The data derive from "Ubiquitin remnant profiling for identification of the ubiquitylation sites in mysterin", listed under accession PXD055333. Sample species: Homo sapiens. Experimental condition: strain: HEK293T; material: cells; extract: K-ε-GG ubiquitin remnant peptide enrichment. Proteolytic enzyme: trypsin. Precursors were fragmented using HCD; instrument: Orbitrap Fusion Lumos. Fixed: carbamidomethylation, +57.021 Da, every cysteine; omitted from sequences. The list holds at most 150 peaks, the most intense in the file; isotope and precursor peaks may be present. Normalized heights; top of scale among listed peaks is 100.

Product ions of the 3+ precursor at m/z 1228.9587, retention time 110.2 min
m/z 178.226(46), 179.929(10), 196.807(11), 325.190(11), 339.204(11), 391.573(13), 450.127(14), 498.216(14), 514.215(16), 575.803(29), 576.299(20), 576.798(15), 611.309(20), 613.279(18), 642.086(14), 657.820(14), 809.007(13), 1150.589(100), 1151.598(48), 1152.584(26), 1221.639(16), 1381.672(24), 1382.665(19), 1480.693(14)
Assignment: [-17.0265]-QSLGELIGTLNAAK[+114.0429]VPADTEVVCAPPTAYIDFAR
Certainty: 0.60
Explained peaks: {"1150.589": "y(10)", "1151.598": "y(10) iso1", "575.803": "y(10)^2", "1381.672": "y(12)", "611.309": "b(6)", "1382.665": "y(12) iso1", "1221.639": "y(11)", "514.215": "PADTE internal", "498.216": "b(5)"}